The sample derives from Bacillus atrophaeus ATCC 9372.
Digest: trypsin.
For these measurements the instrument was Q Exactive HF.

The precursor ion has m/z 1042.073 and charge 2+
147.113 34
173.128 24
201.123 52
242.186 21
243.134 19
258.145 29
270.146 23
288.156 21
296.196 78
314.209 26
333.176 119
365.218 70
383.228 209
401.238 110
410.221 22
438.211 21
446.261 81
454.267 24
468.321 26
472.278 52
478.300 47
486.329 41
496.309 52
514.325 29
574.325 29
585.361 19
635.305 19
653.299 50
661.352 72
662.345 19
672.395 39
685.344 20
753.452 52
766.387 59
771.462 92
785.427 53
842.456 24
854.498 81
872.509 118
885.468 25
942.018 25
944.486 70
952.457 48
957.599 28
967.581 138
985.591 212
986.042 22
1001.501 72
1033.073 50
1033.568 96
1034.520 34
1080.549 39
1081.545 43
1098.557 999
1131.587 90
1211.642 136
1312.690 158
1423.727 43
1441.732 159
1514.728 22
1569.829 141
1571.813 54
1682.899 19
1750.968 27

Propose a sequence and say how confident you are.
ISLSIKETLPGPWSQIGEK (99%)

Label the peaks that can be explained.
147.11 y1, 333.18 y3, 446.26 y4, 574.33 y5, 661.35 y6, 944.49 y8, 1001.50 y9, 1098.56 y10, 1211.64 y11, 1312.69 y12, 1441.73 y13, 1569.83 y14, 785.43 y14 2+, 1682.90 y15, 885.47 y16 2+, 942.02 y17 2+, 201.12 b2, 314.21 b3, 401.24 b4, 514.33 b5, 771.46 b7, 872.51 b8, 985.59 b9, 1750.97 b16, 258.15 y2-H2O, 1080.55 y10-H2O, 1423.73 y13-H2O, 296.20 b3-H2O, 383.23 b4-H2O, 496.31 b5-H2O, 753.45 b7-H2O, 854.50 b8-H2O, 967.58 b9-H2O, 173.13 a2, 486.33 a5, 957.60 a9, 1033.07 parent-H2O 2+, 1033.57 parent-NH3 2+, 242.19 internal IK, 270.15 internal SLS-H2O, 288.16 internal SLS, 365.22 internal LPGP, 438.21 internal PGPW, 472.28 internal IKET, 1081.55 y10-H2O 13C

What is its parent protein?
30S ribosomal protein S1 (rpsA, A0ABN3ZBF6), residues 251 to 269.

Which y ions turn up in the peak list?
y1, y3, y4, y5, y6, y8, y9, y10, y11, y12, y13, y14, y15, y16 and y17.